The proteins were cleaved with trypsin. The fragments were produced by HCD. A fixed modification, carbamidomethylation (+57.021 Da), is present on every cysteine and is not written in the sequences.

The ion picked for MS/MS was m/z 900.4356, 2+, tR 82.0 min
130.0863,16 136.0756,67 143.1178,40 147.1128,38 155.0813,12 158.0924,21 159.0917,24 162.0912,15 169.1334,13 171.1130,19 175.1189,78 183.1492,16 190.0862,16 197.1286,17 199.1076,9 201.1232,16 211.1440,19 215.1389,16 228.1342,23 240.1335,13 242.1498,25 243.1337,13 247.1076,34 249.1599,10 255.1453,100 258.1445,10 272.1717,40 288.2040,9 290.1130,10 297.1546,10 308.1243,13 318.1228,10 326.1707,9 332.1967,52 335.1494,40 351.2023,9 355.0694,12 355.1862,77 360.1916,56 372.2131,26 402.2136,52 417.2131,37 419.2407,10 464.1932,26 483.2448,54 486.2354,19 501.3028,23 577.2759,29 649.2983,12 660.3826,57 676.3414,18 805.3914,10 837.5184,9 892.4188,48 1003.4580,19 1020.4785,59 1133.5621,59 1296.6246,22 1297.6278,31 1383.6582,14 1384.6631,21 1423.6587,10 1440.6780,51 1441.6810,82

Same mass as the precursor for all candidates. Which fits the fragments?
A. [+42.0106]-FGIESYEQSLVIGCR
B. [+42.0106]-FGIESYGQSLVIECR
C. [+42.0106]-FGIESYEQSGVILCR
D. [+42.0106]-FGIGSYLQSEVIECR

(D)

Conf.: 0.99
Peaks accounted for:
ion	m/z
immonium Y	136.0756
int GI-CO	143.1178
y1-NH3	158.0924
a1	162.0912
int GI	171.1130
y1	175.1189
b1	190.0862
int IE-CO	215.1389
int GIG	228.1342
int IGS-H2O	240.1335
int LQ	242.1498
int IE	243.1337
b2	247.1076
int IGS	258.1445
int GSY-H2O	290.1130
int GSY	308.1243
y2-NH3	318.1228
a3	332.1967
y2	335.1494
b3	360.1916
b4	417.2131
y3	464.1932
b5-H2O	486.2354
y4	577.2759
b6-H2O	649.2983
y5	676.3414
y6	805.3914
y7	892.4188
y8-NH3	1003.4580
y8	1020.4785
y9	1133.5621
y10	1296.6246
y10 isotope	1297.6278
y11	1383.6582
y11 isotope	1384.6631
y12-NH3	1423.6587
y12	1440.6780
y12 isotope	1441.6810